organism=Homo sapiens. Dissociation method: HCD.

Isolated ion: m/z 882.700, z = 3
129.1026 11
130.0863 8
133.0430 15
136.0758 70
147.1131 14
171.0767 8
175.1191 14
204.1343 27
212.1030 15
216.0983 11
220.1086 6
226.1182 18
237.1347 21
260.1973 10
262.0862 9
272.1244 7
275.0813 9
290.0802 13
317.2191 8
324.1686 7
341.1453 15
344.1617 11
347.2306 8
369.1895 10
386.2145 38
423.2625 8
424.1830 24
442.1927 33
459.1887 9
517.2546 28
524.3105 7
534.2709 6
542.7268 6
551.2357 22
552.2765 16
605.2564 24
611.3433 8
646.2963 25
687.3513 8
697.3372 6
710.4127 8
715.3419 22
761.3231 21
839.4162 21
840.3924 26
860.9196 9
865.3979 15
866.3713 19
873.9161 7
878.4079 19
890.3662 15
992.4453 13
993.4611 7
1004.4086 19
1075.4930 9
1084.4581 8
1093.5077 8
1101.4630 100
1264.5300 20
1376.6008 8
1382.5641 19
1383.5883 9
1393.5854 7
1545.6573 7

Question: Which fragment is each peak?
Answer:
- y1 +R, 175.12
- y3 +PN, 386.21
- y4 +M, 517.25
- y5 +E, 646.30
- y6 +D, 761.32
- y7 +E, 890.37
- y8 +N, 1004.41
- y9 +P, 1101.46
- y9^2+, 551.24
- y10 +Y, 1264.53
- y11 +E, 1393.59
- b2 +VH, 237.13
- b3 +S, 324.17
- b5 +LD, 552.28
- b6 +Y, 715.34
- b7 +Y, 878.41
- b8 +N, 992.45
- b9 +T, 1093.51
- b11 +C[Carbamidomethyl]E, 1382.56
- y3-NH3, 369.19
- y9-NH3^2+, 542.73
- b5-H2O, 534.27
- b6-H2O, 697.34
- b9-H2O, 1075.49
- a6, 687.35
- internal PN, 212.10
- internal NT, 216.10
- internal TC[Carbamidomethyl], 262.09
- internal C[Carbamidomethyl]E, 290.08
- internal PNE, 341.15
- C(cam) immonium, 133.04
- Y immonium, 136.08

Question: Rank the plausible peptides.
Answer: VHSLDYYNTC[Carbamidomethyl]EYPNEDEMPNR [firm, 99%]

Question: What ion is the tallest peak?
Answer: Ion: y9. m/z: 1101.4630. Corresponds to the last 9 residues (PNEDEMPNR), charge 1+.

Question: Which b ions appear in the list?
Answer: b2, b3, b5, b6, b7, b8, b9 and b11.

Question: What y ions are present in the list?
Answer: y1, y3, y4, y5, y6, y7, y8, y9, y10 and y11.